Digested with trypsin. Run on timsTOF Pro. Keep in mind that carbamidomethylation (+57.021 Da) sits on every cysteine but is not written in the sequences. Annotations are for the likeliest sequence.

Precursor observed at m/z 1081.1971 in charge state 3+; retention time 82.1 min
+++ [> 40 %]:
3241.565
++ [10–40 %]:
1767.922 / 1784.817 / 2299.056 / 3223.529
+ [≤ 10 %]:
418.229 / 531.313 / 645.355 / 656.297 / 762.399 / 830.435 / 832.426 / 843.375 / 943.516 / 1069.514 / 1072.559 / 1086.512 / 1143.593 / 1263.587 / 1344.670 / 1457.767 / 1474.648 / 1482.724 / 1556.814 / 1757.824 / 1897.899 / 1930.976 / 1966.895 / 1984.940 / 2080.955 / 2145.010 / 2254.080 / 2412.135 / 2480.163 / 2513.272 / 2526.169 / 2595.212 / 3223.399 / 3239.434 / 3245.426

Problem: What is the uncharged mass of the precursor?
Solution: That works out to 3240.569 Da: (m/z − 1.00728) × 3.

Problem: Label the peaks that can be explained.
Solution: y4 at 418.229, y5 +L at 531.313, y6 +N at 645.355, y8 +NA at 830.435, y9 +L at 943.516, y10 +E at 1072.559, y11 +A at 1143.593, y13 +SN at 1344.670, y14 +L at 1457.767, y15 +V at 1556.814, y17 +PN at 1767.922, y18 +Y at 1930.976, y20 +YC at 2254.080, y22 +PE at 2480.163, y23 +D at 2595.212, b6 at 762.399, b10^2+ at 656.297, b11 +Y at 1474.648, b13^2+ +PN at 843.375, b14 +V at 1784.817, b15 +L at 1897.899, b16 +S at 1984.940, b19 +NAE at 2299.056, b20 +L at 2412.135, b21 +N at 2526.169, b21^2+ at 1263.587, b17-H2O at 2080.955, p at 3241.565

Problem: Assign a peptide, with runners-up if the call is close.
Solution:
#1 YLELKDPEYCYPNVLSNAELNANLGDVK (very strong, 99%)

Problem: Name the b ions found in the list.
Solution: b6, b10, b11, b13, b14, b15, b16, b19, b20 and b21.